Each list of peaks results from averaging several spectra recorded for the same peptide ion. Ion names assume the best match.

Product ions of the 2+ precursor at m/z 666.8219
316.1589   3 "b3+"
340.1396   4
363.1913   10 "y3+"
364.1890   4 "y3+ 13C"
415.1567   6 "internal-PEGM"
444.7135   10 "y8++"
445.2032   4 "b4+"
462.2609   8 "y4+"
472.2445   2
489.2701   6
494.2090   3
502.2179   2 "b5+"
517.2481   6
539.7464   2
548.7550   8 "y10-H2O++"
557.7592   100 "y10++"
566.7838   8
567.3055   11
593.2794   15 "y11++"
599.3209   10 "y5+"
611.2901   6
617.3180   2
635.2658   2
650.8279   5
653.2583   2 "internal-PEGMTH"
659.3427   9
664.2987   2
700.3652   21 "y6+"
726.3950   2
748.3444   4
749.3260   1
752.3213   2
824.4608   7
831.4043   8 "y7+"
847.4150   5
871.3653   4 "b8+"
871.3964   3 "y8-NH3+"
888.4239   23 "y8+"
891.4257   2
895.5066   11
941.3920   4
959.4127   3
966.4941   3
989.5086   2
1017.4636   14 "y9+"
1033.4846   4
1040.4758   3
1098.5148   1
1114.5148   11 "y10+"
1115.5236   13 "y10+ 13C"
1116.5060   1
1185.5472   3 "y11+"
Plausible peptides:
1) FAPEGMTHVSTR | confident
Modified residues: none; Explained intensity: 69%; Order not shown by the fragments: S10-R12

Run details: The sample was obtained from Zea mays. Fragmented using CID.